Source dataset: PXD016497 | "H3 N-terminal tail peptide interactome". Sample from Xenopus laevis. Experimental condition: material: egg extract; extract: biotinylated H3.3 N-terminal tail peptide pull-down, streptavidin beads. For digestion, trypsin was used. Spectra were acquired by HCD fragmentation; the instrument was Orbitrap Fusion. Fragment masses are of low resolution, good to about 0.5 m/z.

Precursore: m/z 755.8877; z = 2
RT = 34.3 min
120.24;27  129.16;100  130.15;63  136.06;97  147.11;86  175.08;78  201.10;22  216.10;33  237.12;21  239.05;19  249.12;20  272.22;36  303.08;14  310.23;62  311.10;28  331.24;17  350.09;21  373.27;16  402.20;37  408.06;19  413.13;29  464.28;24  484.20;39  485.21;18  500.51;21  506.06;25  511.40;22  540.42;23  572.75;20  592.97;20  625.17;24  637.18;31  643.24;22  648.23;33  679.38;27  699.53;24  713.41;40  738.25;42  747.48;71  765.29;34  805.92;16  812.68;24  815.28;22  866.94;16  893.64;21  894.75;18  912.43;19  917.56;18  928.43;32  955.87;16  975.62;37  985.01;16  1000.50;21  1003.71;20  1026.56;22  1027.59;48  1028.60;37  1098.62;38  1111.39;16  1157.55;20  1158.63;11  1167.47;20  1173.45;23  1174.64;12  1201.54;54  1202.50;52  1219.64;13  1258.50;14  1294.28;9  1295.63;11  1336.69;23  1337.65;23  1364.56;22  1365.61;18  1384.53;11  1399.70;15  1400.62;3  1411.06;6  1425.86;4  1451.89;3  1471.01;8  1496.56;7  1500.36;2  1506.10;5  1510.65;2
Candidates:
1. TNSEIRNIVACYK: 0.99
Modifications: none | Share of listed intensity explained: 40% | Precursor neutral mass: 1509.761 Da
Matched peaks: 129.16 = y1-H2O, 136.06 = imm Y, 147.11 = y1, 310.23 = y2, 1201.54 = b11, 1202.50 = b11+i, 1027.59 = b9, 484.20 = y4, 1098.62 = b10, 1028.60 = b9+i, 648.23 = y11(2+), 216.10 = b2, 928.43 = b8, 413.13 = y3, 679.38 = y6-NH3, 540.42 = y9(2+), 1336.69 = a12, 1364.56 = b12, 815.28 = b7, 1365.61 = b12+i, 303.08 = b3, 1295.63 = y11